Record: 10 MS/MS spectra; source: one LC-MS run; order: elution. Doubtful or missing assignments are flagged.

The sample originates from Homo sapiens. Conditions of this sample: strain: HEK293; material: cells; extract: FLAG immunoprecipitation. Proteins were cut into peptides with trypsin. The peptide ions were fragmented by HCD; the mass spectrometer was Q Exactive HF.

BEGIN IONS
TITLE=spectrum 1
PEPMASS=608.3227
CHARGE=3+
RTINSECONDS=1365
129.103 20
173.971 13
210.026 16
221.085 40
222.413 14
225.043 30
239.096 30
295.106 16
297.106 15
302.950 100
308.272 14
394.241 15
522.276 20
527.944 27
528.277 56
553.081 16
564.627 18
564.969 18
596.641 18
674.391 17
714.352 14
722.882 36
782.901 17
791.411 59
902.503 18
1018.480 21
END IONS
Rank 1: LQHGTQQQDLNKKER - 0.90
Taxon: Homo sapiens; Neutral mass: 1821.946 Da
Fragment matches:
791.411: y_13++
722.882: y_12++
527.944: y_13+++
1018.480: b_9-H2O
902.503: y_7
782.901: y_13-NH3++
674.391: y_5
394.241: y_6++
714.352: y_12-NH3++

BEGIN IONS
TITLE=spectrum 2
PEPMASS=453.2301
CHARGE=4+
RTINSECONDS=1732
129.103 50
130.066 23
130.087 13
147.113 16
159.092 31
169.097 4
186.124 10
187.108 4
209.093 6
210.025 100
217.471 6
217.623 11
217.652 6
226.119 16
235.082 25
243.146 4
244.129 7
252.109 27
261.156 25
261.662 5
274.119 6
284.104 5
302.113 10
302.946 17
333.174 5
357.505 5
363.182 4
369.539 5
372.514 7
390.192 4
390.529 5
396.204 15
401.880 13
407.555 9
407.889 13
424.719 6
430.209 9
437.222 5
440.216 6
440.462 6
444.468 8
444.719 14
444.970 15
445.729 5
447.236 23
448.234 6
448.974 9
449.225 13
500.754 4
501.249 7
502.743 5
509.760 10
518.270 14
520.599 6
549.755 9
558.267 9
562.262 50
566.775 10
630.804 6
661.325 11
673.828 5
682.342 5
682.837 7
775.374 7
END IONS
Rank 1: NHGKLDNKQNVDWNK - 0.99
Taxon: Homo sapiens; Neutral mass: 1808.891 Da
Fragment matches:
562.262: y_4
129.103: y_1-H2O
159.092: Imm-W
252.109: b_2
261.156: y_2
235.082: b_2-NH3
447.236: y_3
147.113: y_1
518.270: b_9++
130.087: y_1-NH3
449.225: p-NH3++++ isotope
661.325: y_5
302.113: internal DW
509.760: b_9-NH3++
186.124: internal GK
566.775: b_10-NH3++
430.209: y_3-NH3
448.974: p-NH3++++
775.374: y_6
244.129: y_2-NH3
424.719: y_14++++
630.804: y_10++
274.119: internal DW-CO
682.342: b_12++
445.729: b_8-NH3++
333.174: b_6++
673.828: b_12-NH3++
437.222: b_4
390.192: b_7++
243.146: y_2-H2O

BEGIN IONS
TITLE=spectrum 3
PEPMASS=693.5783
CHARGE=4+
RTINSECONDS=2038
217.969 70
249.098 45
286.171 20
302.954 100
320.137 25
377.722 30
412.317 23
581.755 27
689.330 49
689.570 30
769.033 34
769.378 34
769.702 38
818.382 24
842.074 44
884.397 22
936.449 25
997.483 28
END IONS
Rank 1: [-17.0265]-QHAFSSHSSGSQSQKFSSEHKNLSR - 0.60
Neutral mass: 2770.284 Da
Fragment matches:
689.330: p-NH3++++
249.098: b_2
769.033: y_21+++
377.722: y_6++
997.483: y_18++
320.137: b_3

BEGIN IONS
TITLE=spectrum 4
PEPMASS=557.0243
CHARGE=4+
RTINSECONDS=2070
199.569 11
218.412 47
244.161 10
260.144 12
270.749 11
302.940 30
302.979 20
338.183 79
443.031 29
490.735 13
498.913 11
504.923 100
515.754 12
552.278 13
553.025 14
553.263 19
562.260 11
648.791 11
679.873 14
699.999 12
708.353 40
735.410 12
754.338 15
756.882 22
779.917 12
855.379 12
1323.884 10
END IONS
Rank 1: KMKKPSTSGQNFHSDVDYR - 0.90
Taxon: Homo sapiens; Neutral mass: 2224.068 Da
Fragment matches:
338.183: y_2
754.338: y_6
552.278: y_4
260.144: b_2
855.379: y_15++

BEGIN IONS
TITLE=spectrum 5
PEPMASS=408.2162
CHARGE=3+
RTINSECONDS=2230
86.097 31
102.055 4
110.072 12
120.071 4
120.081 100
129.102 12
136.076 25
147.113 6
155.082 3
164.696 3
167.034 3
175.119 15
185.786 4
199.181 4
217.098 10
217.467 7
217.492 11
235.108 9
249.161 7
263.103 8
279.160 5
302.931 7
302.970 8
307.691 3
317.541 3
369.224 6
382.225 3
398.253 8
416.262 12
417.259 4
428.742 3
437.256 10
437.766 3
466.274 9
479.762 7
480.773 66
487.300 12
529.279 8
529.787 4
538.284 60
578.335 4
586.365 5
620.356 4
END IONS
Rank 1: FDSPRGPPPPR - 0.99
Taxon: Homo sapiens; Neutral mass: 1221.627 Da
Fragment matches:
120.081: Imm-F
480.773: y_9++
538.284: y_10++
175.119: y_1
437.256: y_8++
235.108: a_2
466.274: y_4
263.103: b_2
529.279: y_10-H2O++
369.224: y_3
620.356: y_6
155.082: internal GP
428.742: y_8-NH3++

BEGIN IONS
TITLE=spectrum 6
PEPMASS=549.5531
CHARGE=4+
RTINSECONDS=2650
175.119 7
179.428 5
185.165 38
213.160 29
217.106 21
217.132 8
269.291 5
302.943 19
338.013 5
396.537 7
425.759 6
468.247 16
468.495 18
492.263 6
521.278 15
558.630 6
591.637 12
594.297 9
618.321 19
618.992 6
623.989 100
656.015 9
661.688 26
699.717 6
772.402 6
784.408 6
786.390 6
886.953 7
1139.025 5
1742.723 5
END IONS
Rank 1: VLLPTQKIDNEERRAEQR - 0.90
Taxon: Homo sapiens; Neutral mass: 2194.183 Da
Fragment matches:
623.989: y_15+++
185.165: a_2
213.160: b_2
661.688: y_16+++
468.495: y_15++++ isotope
468.247: y_15++++
591.637: y_14+++
594.297: y_9++
175.119: y_1
396.537: y_9+++
886.953: y_14++
772.402: y_12++

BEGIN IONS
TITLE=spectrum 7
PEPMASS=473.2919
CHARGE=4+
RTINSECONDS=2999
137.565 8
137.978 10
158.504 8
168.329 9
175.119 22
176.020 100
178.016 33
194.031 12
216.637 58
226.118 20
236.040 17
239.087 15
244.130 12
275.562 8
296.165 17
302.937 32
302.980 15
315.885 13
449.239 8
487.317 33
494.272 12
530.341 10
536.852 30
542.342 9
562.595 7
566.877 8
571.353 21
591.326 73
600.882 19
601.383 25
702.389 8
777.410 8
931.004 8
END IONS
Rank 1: RGPKPKPLVVQVPTFAR - 0.90
Taxon: Homo sapiens; Neutral mass: 1889.138 Da
Fragment matches:
591.326: y_5
487.317: b_9++
536.852: b_10++
601.383: b_11++ isotope
175.119: y_1
600.882: b_11++
296.165: y_5++
494.272: y_4

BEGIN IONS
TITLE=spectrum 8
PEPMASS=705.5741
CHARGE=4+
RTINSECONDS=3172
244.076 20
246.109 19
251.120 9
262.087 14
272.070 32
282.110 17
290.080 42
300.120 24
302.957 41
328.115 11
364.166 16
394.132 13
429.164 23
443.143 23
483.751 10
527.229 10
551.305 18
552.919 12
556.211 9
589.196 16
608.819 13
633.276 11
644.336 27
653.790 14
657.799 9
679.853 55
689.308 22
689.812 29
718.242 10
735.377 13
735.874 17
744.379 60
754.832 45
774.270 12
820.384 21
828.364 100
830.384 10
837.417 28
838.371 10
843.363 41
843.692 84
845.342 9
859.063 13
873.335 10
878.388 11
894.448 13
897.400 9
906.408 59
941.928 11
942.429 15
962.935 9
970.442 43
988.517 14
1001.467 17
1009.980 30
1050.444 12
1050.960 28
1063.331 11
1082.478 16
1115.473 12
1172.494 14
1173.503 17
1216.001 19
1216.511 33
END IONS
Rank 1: SASPDDDLGSSNWEAADLGNEERKQK - 0.90
Taxon: Homo sapiens; Neutral mass: 2818.267 Da
Fragment matches:
744.379: y_13++
679.853: y_12++
1009.980: y_18++
837.417: y_14++
644.336: y_11++
300.120: internal SPD
443.143: internal PDDD
246.109: b_3
551.305: y_9++
735.874: y_13-H2O++ isotope
1001.467: y_18-NH3++
282.110: internal SPD-H2O
988.517: y_8
735.377: y_13-H2O++
894.448: y_15++
608.819: y_10++
328.115: internal PDD
Likely interfering peptide: EC[+57.0215]PSDEC[+57.0215]GAGVFMASHFDRHYC[+57.0215]GK/4 at m/z 705.04, with b_2 290.080, y_3 364.166, y_4 527.229, b_5 589.196, y_6 820.384, y_8 1082.478

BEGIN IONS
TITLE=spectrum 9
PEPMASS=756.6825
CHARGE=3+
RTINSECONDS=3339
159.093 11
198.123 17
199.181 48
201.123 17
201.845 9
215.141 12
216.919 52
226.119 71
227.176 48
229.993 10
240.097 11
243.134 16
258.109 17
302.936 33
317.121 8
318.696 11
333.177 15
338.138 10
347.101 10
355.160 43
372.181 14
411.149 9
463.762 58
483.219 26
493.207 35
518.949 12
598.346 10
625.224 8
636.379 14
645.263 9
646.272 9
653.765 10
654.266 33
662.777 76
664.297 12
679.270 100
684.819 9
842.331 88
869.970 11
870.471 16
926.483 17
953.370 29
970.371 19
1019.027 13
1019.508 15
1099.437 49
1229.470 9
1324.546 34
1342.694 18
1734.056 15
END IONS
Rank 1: LLLEETSSAPQEQYGEC[+57.0215]GEK - 0.90
Taxon: Homo sapiens; Neutral mass: 2267.026 Da
Fragment matches:
679.270: y_6
842.331: y_7
662.777: y_11++
226.119: internal PQ
1099.437: y_9
227.176: b_2
199.181: a_2
355.160: internal PQE
493.207: y_4
1324.546: y_11
654.266: y_11-NH3++
953.370: y_8-NH3
483.219: internal PQEQ
198.123: internal PQ-CO
926.483: b_9-H2O
258.109: internal QE
243.134: internal LE
333.177: y_3
215.141: internal LE-CO
240.097: internal QE-H2O
347.101: internal GEC[+57.0215]
653.765: y_11-H2O++
598.346: b_5

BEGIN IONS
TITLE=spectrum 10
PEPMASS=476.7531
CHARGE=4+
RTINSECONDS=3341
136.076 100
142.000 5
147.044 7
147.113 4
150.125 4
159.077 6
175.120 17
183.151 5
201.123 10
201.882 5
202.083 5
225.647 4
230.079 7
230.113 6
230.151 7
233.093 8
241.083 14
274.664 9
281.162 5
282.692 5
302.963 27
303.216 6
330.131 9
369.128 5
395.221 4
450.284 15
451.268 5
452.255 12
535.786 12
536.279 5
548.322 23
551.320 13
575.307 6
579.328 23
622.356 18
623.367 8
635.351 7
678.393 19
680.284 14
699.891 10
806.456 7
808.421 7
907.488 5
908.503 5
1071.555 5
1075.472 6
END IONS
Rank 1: YNDITKVYTQVEFKR - 0.99
Taxon: Homo sapiens; Neutral mass: 1902.983 Da
Fragment matches:
136.076: Imm-Y
579.328: y_4
678.393: y_5
175.120: y_1
450.284: y_3
535.786: y_8++
699.891: y_11++
230.079: internal ND
806.456: y_6
230.151: internal TK
303.216: y_2
230.113: internal TQ
281.162: y_4-H2O++
202.083: internal ND-CO
395.221: y_6-NH3++
225.647: y_3++